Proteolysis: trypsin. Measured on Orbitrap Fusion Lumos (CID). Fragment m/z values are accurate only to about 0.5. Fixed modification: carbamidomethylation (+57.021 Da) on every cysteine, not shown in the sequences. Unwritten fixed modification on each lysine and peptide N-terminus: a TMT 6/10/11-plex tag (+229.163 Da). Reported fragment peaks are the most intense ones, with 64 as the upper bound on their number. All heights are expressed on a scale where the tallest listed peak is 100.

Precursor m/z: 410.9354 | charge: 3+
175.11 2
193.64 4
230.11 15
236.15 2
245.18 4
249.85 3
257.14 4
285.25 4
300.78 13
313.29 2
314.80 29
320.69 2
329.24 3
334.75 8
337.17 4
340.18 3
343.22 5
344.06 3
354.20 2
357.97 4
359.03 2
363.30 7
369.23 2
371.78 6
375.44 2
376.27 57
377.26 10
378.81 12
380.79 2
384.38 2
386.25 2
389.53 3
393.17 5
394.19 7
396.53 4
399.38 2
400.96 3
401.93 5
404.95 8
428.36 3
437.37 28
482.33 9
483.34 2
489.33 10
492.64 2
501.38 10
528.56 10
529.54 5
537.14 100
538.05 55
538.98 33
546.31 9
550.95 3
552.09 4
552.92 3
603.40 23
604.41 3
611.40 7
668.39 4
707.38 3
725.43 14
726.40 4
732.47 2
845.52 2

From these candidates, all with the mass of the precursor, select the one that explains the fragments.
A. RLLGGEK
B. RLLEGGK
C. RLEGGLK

RLEGGLK, listed as C.

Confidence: 99%
Fragment ions: y1+ = 376.27; y2+ = 489.33; y3+ = 546.31; y4+ = 603.40; y5+ = 732.47; y6+ = 845.52; b1+ = 386.25; b3++ = 314.80; b4++ = 343.22; b5++ = 371.78; b6++ = 428.36; b2-NH3+ = 482.33; b3-NH3+ = 611.40; b5-NH3+ = 725.43; parent-H2O+++ = 404.95; y1+ 13C = 377.26; b2-NH3+ 13C = 483.34; y4+ 13C = 604.41; b5-NH3+ 13C = 726.40